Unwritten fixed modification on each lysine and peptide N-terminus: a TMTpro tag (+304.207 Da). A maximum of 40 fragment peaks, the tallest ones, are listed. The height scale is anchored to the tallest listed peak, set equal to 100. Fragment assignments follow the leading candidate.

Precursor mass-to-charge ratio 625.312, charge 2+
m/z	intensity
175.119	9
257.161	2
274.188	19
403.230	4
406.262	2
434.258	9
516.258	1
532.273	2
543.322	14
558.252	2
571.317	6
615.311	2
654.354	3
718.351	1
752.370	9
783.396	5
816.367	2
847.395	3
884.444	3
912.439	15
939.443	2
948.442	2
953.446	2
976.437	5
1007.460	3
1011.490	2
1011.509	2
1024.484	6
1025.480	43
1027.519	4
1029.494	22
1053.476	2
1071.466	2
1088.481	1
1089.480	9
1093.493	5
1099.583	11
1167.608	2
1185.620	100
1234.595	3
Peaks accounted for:
- y1, 175.119
- y2-NH3, 257.161
- y2, 274.188
- y3, 403.230
- a1, 406.262
- b1, 434.258
- y4, 532.273
- a2, 543.322
- b2, 571.317
- y5-CH4SO, 615.311
- b3-CH4SO, 654.354
- b3, 718.351
- y6-CH4SO, 752.370
- b4-CH4SO, 783.396
- y6, 816.367
- b4, 847.395
- b5-CH4SO, 912.439
- a5, 948.442
- b5, 976.437
- b6-CH4SO, 1011.509
Candidate: EHM[Oxidation]EEVR [firm]
Intensity explained: 34%; Backbone bonds with an ion: 6 of 6; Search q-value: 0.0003; Source protein: Apolipoprotein E (Apoe, P08226); Protein positions: 244-250; Taxon: Mus musculus; Order not shown by the fragments: none

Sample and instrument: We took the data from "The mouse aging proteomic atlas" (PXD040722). The sample was sourced from Mus musculus. The sample: strain: C57BL/6J; genotype: wild type; mixed in run: ages 6, 15, 24 and 30 months. Enzyme: trypsin. Spectra were acquired on Orbitrap Fusion Lumos.